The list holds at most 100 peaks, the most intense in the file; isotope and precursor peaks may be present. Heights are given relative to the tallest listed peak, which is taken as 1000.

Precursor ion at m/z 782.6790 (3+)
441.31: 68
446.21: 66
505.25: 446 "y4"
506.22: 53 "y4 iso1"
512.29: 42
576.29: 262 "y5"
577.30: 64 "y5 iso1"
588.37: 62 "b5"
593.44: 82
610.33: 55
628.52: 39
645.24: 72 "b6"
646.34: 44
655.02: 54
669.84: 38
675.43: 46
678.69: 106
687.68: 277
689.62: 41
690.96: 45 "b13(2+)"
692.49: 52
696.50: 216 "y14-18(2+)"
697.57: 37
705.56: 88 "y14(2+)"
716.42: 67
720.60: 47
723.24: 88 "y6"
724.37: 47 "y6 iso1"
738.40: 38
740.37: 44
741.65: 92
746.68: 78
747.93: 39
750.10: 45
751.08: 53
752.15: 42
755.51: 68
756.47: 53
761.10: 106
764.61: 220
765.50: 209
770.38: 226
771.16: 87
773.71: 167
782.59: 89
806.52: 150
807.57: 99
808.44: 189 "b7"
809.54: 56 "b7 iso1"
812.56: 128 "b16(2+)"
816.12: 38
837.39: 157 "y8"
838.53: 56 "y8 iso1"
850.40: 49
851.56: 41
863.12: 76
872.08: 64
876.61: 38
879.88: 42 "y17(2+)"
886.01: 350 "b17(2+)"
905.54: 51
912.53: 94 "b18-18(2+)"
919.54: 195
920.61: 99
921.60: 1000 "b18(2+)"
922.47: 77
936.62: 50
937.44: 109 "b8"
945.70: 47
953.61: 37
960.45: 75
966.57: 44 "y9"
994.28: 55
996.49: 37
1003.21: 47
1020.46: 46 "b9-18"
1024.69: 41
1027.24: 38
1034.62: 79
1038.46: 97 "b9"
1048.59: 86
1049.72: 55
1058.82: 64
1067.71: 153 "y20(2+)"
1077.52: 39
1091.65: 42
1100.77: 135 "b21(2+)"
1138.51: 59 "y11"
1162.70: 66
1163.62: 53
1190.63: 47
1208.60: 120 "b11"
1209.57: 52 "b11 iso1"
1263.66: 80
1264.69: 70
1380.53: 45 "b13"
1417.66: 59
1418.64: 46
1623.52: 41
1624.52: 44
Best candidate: VLEDMGYETGLGDEGGFAPNM(ox)K
Confidence in the match: confident, 99%
Could also be: none found
Modifications: oxidation on M21
Elemental formula: C100H152N24O37S2
Monoisotopic mass: 2345.0192 Da
Mass error: -1.7 ppm
Explained intensity: 46%
Cleavages seen: 13 of 21
Observed mass: 2345.015 Da
Stretches of unproven order: V1-L2, E3-M5, G10-L11, G12-D13, P19-M21

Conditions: enzyme=trypsin. Mass spectrometer: LTQ Orbitrap Velos. Fragmentation method: CID. Expect fragment mass errors of up to 0.5 m/z.